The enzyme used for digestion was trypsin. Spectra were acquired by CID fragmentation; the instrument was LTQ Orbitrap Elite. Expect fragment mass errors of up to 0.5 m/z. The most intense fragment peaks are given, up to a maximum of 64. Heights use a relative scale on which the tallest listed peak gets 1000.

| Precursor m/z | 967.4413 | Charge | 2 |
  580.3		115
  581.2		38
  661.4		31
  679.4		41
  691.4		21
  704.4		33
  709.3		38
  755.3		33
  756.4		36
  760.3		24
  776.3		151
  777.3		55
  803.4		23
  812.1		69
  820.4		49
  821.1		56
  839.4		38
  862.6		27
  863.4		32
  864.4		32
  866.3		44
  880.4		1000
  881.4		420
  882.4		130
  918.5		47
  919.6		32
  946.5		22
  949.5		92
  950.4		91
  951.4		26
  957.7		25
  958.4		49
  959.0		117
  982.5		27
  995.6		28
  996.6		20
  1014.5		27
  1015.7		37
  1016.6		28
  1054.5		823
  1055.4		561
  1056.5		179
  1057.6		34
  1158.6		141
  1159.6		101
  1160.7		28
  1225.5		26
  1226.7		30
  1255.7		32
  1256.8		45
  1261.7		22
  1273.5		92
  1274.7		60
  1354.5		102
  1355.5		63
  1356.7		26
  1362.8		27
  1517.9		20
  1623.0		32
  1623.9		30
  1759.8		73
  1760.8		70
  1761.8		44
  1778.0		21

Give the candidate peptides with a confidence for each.
YMPIRDYDGNEYLER (99%)

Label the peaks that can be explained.
580.3 [y(4)], 581.2 [y(4) 13C], 661.4 [b(5)], 709.3 [y(5)], 776.3 [b(6)], 777.3 [b(6) 13C], 820.4 [y(13)++], 863.4 [y(7)-NH3], 880.4 [y(7)], 881.4 [y(7) 13C], 958.4 [precursor-H2O++], 1054.5 [b(8)], 1055.4 [b(8) 13C], 1158.6 [y(9)], 1159.6 [y(9) 13C], 1225.5 [b(10)], 1273.5 [y(10)], 1354.5 [b(11)], 1355.5 [b(11) 13C], 1759.8 [b(14)], 1760.8 [b(14) 13C]

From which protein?
M3 family oligoendopeptidase (HNR31_001020, A0A7V9Z563), residues 456 to 470.

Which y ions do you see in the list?
y4, y5, y7, y9, y10 and y13.

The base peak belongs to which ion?
The peak at m/z 880.4 is the ion y(7), which here means the last 7 residues (GNEYLER), charge 1+.

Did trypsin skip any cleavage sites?
1, located after R5.